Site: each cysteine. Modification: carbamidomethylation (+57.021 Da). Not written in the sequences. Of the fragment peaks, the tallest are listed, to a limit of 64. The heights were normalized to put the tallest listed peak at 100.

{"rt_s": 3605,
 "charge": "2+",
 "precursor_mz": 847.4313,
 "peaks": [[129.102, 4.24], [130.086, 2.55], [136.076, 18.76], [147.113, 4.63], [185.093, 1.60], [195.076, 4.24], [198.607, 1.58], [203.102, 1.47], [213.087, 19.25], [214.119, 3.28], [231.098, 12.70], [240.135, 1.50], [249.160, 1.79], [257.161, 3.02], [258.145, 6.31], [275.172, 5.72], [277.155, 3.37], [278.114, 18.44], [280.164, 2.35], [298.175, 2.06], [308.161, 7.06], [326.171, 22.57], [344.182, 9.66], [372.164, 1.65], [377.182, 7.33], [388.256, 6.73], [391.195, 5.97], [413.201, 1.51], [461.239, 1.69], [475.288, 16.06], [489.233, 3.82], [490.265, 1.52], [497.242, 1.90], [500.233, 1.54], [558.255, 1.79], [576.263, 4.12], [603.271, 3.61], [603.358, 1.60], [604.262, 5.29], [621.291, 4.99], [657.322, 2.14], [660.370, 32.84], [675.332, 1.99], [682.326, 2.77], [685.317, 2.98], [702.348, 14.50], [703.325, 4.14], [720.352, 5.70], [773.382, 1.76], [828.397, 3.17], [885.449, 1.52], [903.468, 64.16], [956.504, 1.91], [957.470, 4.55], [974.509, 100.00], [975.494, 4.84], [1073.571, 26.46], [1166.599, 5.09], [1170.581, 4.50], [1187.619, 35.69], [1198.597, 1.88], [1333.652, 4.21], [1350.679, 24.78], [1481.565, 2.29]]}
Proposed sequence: ETIYNVAGWGQSLQK (prob. 0.99)
Modified residues: none
Molecular formula: C76H116N20O24
Calculated monoisotopic mass: 1692.8471 Da
Intensity explained: 89%
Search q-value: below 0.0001
Protein: Nucleoporin NUP120 (SMACR_04276, A0A8S8ZYE1)
Protein positions: 199-213
Taxon: Sordaria macrospora
Measured neutral mass: 1692.848 Da
Peak labels: y1-H2O at 129.102 | y1-NH3 at 130.086 | Y immonium at 136.076 | y1 at 147.113 | a2 at 203.102 | b2-H2O at 213.087 | internal NV at 214.119 | b2 at 231.098 | internal IY-CO at 249.160 | y2-H2O at 257.161 | y2-NH3 at 258.145 | y2 at 275.172 | internal IY at 277.155 | internal YN at 278.114 | b3-H2O at 326.171 | b3 at 344.182 | internal YNV at 377.182 | y3 at 388.256 | internal IYN at 391.195 | y4 at 475.288 | b4-H2O at 489.233 | internal IYNV at 490.265 | b5-H2O at 603.271 | b5-NH3 at 604.262 | b5 at 621.291 | y6 at 660.370 | b6-H2O at 702.348 | b6-NH3 at 703.325 | b6 at 720.352 | b7-H2O at 773.382 | y8-H2O at 885.449 | y8 at 903.468 | y9-H2O at 956.504 | y9-NH3 at 957.470 | y9 at 974.509 | y10 at 1073.571 | y11-NH3 at 1170.581 | y11 at 1187.619 | y12-NH3 at 1333.652 | y12 at 1350.679

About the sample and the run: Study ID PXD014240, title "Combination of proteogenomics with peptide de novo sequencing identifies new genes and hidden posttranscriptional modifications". Derived from Sordaria macrospora. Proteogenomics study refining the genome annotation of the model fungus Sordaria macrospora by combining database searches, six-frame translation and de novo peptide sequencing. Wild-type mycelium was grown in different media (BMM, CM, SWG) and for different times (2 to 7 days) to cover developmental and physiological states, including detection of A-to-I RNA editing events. The digest was prepared with trypsin.